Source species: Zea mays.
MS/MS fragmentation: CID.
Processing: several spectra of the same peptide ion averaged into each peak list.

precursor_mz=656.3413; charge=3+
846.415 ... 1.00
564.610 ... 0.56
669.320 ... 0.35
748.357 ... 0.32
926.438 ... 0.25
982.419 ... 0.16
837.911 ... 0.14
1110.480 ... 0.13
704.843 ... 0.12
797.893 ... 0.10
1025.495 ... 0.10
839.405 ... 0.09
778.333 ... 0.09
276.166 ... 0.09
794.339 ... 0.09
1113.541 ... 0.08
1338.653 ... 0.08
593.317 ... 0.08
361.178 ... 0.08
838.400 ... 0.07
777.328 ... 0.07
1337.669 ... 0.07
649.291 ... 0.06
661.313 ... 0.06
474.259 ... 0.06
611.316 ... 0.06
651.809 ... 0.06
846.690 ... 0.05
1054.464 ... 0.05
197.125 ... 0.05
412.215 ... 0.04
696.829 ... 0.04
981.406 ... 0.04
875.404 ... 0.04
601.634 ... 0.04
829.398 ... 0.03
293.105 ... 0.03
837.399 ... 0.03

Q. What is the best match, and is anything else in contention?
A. FKPVSAPQSVSNNHLGER (99%)

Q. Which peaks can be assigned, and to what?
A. 197.125 -> PV internal | 276.166 -> b2 | 361.178 -> y3 | 412.215 -> PQSV internal | 474.259 -> y4 | 564.610 -> y16³⁺ | 593.317 -> y5-H2O | 611.316 -> y5 | 669.320 -> y12²⁺ | 704.843 -> y13²⁺ | 748.357 -> y14²⁺ | 797.893 -> y15²⁺ | 837.399 -> y16-H2O²⁺ | 837.911 -> y16-NH3²⁺ | 838.400 -> y16-NH3²⁺ iso1 | 839.405 -> y7 | 846.415 -> y16²⁺ | 926.438 -> y8 | 1025.495 -> y9 | 1337.669 -> y12 | 1338.653 -> b13-H2O